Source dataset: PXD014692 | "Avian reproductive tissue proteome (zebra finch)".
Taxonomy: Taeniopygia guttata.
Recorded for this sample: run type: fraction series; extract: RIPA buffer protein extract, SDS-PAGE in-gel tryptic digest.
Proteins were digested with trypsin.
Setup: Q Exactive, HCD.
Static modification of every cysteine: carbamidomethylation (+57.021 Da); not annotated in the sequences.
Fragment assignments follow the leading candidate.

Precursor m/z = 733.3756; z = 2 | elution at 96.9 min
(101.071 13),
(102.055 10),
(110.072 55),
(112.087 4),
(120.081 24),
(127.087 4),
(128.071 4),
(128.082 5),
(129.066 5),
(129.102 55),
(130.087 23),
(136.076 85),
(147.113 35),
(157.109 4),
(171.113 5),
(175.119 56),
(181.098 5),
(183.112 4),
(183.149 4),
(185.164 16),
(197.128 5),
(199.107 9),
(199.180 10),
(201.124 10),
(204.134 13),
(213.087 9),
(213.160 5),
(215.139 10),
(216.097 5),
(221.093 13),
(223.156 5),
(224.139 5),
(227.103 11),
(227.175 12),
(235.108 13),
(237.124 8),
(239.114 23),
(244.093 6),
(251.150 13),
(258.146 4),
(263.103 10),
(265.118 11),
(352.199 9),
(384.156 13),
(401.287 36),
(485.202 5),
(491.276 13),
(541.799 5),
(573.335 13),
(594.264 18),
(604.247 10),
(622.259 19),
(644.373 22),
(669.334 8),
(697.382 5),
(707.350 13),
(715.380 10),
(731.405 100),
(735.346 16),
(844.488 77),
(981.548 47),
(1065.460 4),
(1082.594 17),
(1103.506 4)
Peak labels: 175.119 -> y1, 401.287 -> y3, 573.335 -> y5, 644.373 -> y6, 731.405 -> y7, 844.488 -> y8, 981.548 -> y9, 491.276 -> y9²⁺, 1082.594 -> y10, 541.799 -> y10²⁺, 221.093 -> b2, 384.156 -> b3, 485.202 -> b4, 622.259 -> b5, 735.346 -> b6, 1065.460 -> b10, 157.109 -> y1-H2O, 604.247 -> b5-H2O, 594.264 -> a5, 707.350 -> a6, 101.071 -> internal-AG-CO, 129.066 -> internal-AG, 183.112 -> internal-LS-H2O, 199.180 -> internal-LL-CO, 201.124 -> internal-LS, 216.097 -> internal-SAG, 223.156 -> internal-HL-CO, 227.175 -> internal-LL, 237.124 -> internal-YT-CO, 239.114 -> internal-TH, 244.093 -> internal-AGD, 251.150 -> internal-HL, 265.118 -> internal-YT, 352.199 -> internal-THL, 110.072 -> immonium H, 112.087 -> immonium R-NH3, 136.076 -> immonium Y
Best candidate: YGYTHLSAGDLLR
Match confidence: very high
Other candidates: none
Modifications: none
Matched intensity: 72%
Bonds covered: 9 of 12
Source protein: UMP-CMP kinase (CMPK1, H0ZE11)
Neutral mass: 1464.737 Da